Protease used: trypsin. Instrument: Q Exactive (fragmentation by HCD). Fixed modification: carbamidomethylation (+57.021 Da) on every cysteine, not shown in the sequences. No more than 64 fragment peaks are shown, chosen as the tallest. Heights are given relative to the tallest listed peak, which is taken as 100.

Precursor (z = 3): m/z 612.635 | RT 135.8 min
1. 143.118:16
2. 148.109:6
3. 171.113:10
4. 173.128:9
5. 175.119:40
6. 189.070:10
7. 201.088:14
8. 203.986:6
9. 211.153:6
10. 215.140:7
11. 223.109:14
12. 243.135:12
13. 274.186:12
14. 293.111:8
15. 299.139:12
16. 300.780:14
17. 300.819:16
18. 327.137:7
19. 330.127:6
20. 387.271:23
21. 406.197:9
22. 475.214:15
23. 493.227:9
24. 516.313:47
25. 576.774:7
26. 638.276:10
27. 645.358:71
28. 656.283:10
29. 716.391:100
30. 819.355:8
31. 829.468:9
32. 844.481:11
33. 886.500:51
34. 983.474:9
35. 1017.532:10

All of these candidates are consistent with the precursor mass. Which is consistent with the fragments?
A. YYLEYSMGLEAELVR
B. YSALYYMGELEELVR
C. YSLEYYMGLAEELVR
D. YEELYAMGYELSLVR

C, YSLEYYMGLAEELVR. b and y ions that find a matching peak: 10 for A, 5 for B, 12 for C and 4 for D.

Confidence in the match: 0.99
Peak identities: 143.12 is internal-GL-CO, 171.11 is internal-GL, 175.12 is y_1, 189.07 is internal-MG, 201.09 is internal-AE, 215.14 is internal-LE-CO, 223.11 is a_2, 243.14 is internal-LE, 274.19 is y_2, 293.11 is internal-EY, 330.13 is internal-AEE, 387.27 is y_3, 406.20 is internal-LEY, 475.21 is b_4-H2O, 493.23 is b_4, 516.31 is y_4, 638.28 is b_5-H2O, 645.36 is y_5, 656.28 is b_5, 716.39 is y_6, 819.36 is b_6, 829.47 is y_7, 886.50 is y_8, 1017.53 is y_9